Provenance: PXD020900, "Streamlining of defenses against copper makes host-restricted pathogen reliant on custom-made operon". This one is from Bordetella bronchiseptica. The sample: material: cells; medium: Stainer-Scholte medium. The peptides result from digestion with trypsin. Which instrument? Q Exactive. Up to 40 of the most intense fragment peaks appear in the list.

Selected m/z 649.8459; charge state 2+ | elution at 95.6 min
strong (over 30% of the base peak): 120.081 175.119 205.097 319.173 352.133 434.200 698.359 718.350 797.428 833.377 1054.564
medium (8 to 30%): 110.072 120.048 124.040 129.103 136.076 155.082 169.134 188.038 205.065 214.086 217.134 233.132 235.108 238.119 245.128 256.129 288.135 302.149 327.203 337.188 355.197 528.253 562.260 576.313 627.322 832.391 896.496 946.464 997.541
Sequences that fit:
#1 FPGTVVAVTHDR (confidence 99%)
Mods: none | Calculated mass: 1297.6779 Da | Taxon: Bordetella bronchiseptica | Order not shown by the fragments: T9-D11
Matched peaks: 175.119: y1; 528.253: y4; 627.322: y5; 698.359: y6; 797.428: y7; 896.496: y8; 997.541: y9; 1054.564: y10; 576.313: y11++; 245.128: b2; 302.149: b3; 217.134: a2; 155.082: internal PG; 238.119: internal PGT-H2O; 256.129: internal PGT; 355.197: internal PGTV; 110.072: immonium H; 120.081: immonium F